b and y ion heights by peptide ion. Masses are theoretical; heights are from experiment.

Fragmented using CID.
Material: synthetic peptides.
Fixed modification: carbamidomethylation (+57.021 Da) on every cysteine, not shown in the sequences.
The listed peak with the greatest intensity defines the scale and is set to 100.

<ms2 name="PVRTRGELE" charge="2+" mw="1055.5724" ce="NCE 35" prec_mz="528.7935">
<mzs>197.128 261.145 305.693 334.204 353.230 390.187 398.725 430.733 447.209 454.277 455.267 480.267 603.310 610.378 667.400 704.357 796.442</mzs>
<intensities>3 8 9 4 6 15 100 11 24 2 30 9 4 3 2 15 2</intensities>
<label>"b2" "y2" "b5²⁺" "b6²⁺" "b3" "y3" "b7²⁺" "y7²⁺" "y4" "b4" "b8²⁺" "y8²⁺" "y5" "b5" "b6" "y6" "b7"</label>
</ms2>

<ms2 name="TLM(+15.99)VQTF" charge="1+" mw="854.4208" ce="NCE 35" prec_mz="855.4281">
<mzs>362.174 395.193 461.243 494.261 589.301 641.296 690.349</mzs>
<intensities>17 7 29 5 58 17 100</intensities>
<label>"b3" "y3" "b4" "y4" "b5" "y5" "b6"</label>
</ms2>

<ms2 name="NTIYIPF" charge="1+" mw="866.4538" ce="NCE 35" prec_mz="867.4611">
<mzs>263.139 329.182 376.223 492.245 539.286 605.329 702.382</mzs>
<intensities>2 8 2 30 2 100 3</intensities>
<label>"y2" "b3" "y3" "b4" "y4" "b5" "b6"</label>
</ms2>

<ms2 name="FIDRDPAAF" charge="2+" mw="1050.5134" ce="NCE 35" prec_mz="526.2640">
<mzs>166.086 237.123 261.160 372.687 376.187 405.213 408.206 443.725 452.730 532.288 647.315 676.341 744.367 791.368 815.405 886.442</mzs>
<intensities>29 27 8 1 4 14 8 100 4 2 18 5 2 32 54 81</intensities>
<label>"y1" "y2" "b2" "b6²⁺" "b3" "y4" "b7²⁺" "b8²⁺" "y8²⁺" "b4" "b5" "y6" "b6" "y7" "b7" "b8"</label>
</ms2>

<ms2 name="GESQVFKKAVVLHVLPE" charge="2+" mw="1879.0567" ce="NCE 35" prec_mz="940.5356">
<mzs>358.197 488.795 501.230 587.335 594.325 616.890 643.877 648.299 690.424 707.409 712.406 739.958 761.941 776.394 803.988 806.477 818.483 847.504 867.009 904.489 905.545 912.025 975.526 976.583 1074.594 1104.678 1173.663 1232.772 1286.747 1379.841 1423.806 1522.874 1635.958</mzs>
<intensities>2 2 2 1 5 3 1 4 1 4 12 4 36 2 2 5 100 8 19 16 7 4 3 4 9 4 9 3 11 3 2 5 6</intensities>
<label>"y3" "y9²⁺" "b5" "b11²⁺" "y5" "y11²⁺" "b12²⁺" "b6" "y12²⁺" "y6" "b13²⁺" "y13²⁺" "b14²⁺" "b7" "y14²⁺" "y7" "b15²⁺" "y15²⁺" "b16²⁺" "b8" "y8" "y16²⁺" "b9" "y9" "b10" "y10" "b11" "y11" "b12" "y12" "b13" "b14" "b15"</label>
</ms2>

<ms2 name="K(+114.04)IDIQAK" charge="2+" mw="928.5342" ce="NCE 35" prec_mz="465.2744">
<mzs>147.113 218.150 230.150 292.674 344.205 346.208 356.229 392.222 459.293 471.256 574.320 584.340 687.404 712.399 783.436</mzs>
<intensities>10 15 2 6 6 13 32 10 60 8 100 21 16 15 26</intensities>
<label>"y1" "y2" "y4²⁺" "b4²⁺" "y6²⁺" "y3" "b2" "b6²⁺" "y4" "b3" "y5" "b4" "y6" "b5" "b6"</label>
</ms2>

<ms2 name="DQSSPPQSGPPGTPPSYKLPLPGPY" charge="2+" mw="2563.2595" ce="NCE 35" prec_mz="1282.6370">
<mzs>433.208 643.345 740.321 756.429 827.353 884.524 1025.536 1047.587 1066.537 1074.062 1117.578 1134.619 1135.501 1143.574 1161.094 1225.124 1231.672 1236.549 1328.725 1429.773 1430.655 1486.794 1583.847 1680.900 1737.921 1808.845 1824.953 1921.929</mzs>
<intensities>16 7 2 4 4 8 1 3 4 100 12 6 4 3 7 3 3 24 64 2 2 2 3 12 7 2 3 7</intensities>
<label>"y4" "y6" "b7" "y7" "b8" "y8" "y20²⁺" "y9" "b21²⁺" "y21²⁺" "y22²⁺" "y10" "b12" "b23²⁺" "y23²⁺" "y24²⁺" "y11" "b13" "y12" "y13" "b15" "y14" "y15" "y16" "y17" "b18" "y18" "b19"</label>
</ms2>

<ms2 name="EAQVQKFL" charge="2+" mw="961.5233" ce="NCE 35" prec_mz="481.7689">
<mzs>201.087 279.170 317.700 329.146 342.687 381.729 407.265 416.222 417.248 428.214 535.324 556.273 634.392 684.367 762.451 831.436 833.488</mzs>
<intensities>3 32 1 10 3 45 100 52 4 13 68 12 38 17 8 36 1</intensities>
<label>"b2" "y2" "y5²⁺" "b3" "b6²⁺" "y6²⁺" "y3" "b7²⁺" "y7²⁺" "b4" "y4" "b5" "y5" "b6" "y6" "b7" "y7"</label>
</ms2>